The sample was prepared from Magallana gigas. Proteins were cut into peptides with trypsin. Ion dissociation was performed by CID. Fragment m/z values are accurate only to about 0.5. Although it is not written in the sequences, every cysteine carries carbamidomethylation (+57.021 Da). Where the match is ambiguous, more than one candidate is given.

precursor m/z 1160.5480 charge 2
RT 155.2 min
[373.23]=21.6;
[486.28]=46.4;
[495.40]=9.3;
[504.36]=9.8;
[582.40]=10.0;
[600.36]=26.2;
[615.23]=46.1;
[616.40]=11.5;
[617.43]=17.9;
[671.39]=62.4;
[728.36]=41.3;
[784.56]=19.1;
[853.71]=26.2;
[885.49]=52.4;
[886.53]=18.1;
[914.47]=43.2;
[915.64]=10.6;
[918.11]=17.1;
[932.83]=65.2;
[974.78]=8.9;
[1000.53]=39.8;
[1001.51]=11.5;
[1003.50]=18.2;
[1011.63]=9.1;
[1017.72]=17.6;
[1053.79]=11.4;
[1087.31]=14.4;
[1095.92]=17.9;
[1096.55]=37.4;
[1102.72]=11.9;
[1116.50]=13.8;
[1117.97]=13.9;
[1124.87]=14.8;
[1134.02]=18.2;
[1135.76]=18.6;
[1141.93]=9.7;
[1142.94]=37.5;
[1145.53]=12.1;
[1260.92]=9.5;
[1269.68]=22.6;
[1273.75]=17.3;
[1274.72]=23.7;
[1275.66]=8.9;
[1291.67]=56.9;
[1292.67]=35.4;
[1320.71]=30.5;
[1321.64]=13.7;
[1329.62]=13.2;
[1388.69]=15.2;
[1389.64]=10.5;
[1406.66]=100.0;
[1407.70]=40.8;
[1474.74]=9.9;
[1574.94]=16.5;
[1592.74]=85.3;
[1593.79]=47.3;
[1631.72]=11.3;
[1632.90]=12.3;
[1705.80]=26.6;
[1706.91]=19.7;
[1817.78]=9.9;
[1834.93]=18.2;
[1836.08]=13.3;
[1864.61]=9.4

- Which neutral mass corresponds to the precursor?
  Neutral mass = 2 × (m/z − 1.00728) = 2319.081 Da.

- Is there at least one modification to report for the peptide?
  Yes. Reportable: acetylation on the N-terminus.

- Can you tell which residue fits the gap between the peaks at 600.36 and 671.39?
  The interval measures 71.03 and matches alanine (A), residue mass 71.04.

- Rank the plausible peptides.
  1. (ac)-SWGIELWDQYDTIASHTQK | near certain

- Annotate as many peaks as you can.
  {"b3": 373.23, "b4": 486.28, "y10++ or y5-H2O": 582.40, "y5": 600.36, "b5": 615.23, "b5 iso1": 616.40, "y6": 671.39, "b6": 728.36, "y7": 784.56, "y14++": 853.71, "y8": 885.49, "y8 iso1": 886.53, "b7": 914.47, "b7 iso1": 915.64, "y15++": 918.11, "y16++": 974.78, "y9": 1000.53, "b8-H2O": 1011.63, "y10-H2O": 1145.53, "y11-NH3": 1274.72, "y11-NH3 iso1": 1275.66, "y11": 1291.67, "y11 iso1": 1292.67, "b10": 1320.71, "b10 iso1": 1321.64, "y12-H2O": 1388.69, "y12": 1406.66, "y12 iso1": 1407.70, "y13": 1592.74, "y13 iso1": 1593.79, "b13-H2O": 1631.72, "y14": 1705.80, "y14 iso1": 1706.91, "y15-NH3": 1817.78, "y15": 1834.93, "y15 iso1": 1836.08}

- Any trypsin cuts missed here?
  None were missed.

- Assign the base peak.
  mz=1406.66; ion=y12; description=the last 12 residues (DQYDTIASHTQK), charge 1+

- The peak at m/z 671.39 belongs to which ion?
  m/z 671.39 = y6; the last 6 residues (ASHTQK), charge 1+.